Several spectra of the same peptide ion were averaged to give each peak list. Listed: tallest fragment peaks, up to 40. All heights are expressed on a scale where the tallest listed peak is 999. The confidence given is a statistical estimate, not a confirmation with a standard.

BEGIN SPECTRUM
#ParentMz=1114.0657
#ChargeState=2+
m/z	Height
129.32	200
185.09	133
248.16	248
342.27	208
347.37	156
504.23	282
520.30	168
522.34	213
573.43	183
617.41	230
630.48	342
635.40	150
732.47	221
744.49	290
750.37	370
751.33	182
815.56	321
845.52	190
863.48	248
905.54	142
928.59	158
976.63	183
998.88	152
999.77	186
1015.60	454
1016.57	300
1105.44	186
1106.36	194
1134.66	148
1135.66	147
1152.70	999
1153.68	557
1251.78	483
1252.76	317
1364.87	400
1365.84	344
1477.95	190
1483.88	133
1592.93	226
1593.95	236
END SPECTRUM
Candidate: N[+0.9840]DFGSIDILVHSLANGPEVTK (confidence 99%)
Calculated monoisotopic mass: 2226.1168 Da; Share of listed intensity explained: 85%; Bonds covered: 14 of 20; Order not shown by the fragments: N1-S5, P17-E18, T20-K21
Peak annotations: 248.16 (y2), 347.37 (y3), 573.43 (y5), 630.48 (y6), 744.49 (y7), 815.56 (y8), 928.59 (y9), 1015.60 (y10), 1152.70 (y11), 1251.78 (y12), 1364.87 (y13), 1477.95 (y14), 1592.93 (y15), 522.34 (b5), 635.40 (b6), 750.37 (b7), 863.48 (b8), 976.63 (b9), 1483.88 (b14), 1134.66 (y11-H2O), 504.23 (b5-H2O), 732.47 (b7-H2O), 845.52 (b8-H2O), 617.41 (b6-H2O or y12-H2O++), 1105.44 (precursor-H2O++), 751.33 (b7 13C), 1016.57 (y10 13C), 1153.68 (y11 13C), 1252.76 (y12 13C), 1365.84 (y13 13C), 1593.95 (y15 13C)

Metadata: organism=Zea mays. Fragmentation | HCD. Fragment tolerance: 0.5 m/z.